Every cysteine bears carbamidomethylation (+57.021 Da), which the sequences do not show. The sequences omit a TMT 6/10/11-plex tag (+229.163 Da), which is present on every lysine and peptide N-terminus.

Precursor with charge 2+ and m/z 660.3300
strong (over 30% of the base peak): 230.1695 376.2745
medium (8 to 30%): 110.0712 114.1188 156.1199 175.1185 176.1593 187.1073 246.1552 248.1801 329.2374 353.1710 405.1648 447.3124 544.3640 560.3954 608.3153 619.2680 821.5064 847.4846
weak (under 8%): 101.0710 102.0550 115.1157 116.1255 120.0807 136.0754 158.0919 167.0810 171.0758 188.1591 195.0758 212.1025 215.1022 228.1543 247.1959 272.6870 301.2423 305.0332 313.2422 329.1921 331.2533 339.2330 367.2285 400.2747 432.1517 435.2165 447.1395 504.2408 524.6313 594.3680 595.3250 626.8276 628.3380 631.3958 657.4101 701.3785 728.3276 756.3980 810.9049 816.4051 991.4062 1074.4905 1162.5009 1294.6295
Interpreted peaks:
ion	m/z
cleaved tag	230.1695
y(1)	175.1185
y(2)	246.1552
y(5)	619.2680
b(1)	329.2374
b(2)	400.2747
y(4)	504.2408
b(5)	816.4051
immonium E	102.0550
y(1)-NH3	158.0919
a(1)	301.2423
b(4)	701.3785
b(7)	1074.4905
y(8)	991.4062
Potential peptides:
#1 VAWN[+0.9840]DEEAR (90%)
Theoretical neutral mass: 1318.6356 Da; Mass error: +7.4 ppm; Share of listed intensity explained: 33%; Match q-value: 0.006; Source protein: Propionyl-CoA carboxylase alpha chain, mitochondrial (NEMVEDRAFT_v1g171935, A7SLP5); Position in protein: 206-214; Taxon: Nematostella vectensis; Observed mass: 1318.645 Da

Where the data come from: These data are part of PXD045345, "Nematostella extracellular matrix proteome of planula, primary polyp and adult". Species: Nematostella vectensis. Sample conditions: material: decellularized mesoglea (extracellular matrix). Digestion: trypsin. Mass spectrometer: Q Exactive.